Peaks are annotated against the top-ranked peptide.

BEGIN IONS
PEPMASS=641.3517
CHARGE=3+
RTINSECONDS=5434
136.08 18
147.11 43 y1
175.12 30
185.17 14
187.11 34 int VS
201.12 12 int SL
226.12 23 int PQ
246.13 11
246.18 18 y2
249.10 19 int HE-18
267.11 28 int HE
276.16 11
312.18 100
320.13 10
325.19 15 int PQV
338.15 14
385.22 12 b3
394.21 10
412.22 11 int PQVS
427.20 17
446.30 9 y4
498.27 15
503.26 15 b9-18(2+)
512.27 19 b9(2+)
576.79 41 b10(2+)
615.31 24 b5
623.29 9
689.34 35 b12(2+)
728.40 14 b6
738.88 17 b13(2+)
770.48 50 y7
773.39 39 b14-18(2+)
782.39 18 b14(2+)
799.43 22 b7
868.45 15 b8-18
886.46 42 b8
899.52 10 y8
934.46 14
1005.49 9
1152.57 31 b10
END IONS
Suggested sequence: RIDTELASHEPQVSLVK - 99%
Modified residues: none
Chemical formula: C83H140N24O28
Calculated mass: 1921.0269 Da
Error: +3.3 ppm
Explained intensity: 69%
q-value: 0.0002
Residues whose order the peaks leave open: R1-D3, T4-E5, P11-Q12

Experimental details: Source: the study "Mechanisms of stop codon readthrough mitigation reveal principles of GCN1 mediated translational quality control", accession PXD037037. Organisms in this study: Caenorhabditis elegans and Homo sapiens. The peptides come from proteins digested with trypsin. Spectra were recorded on Q Exactive HF using HCD fragmentation.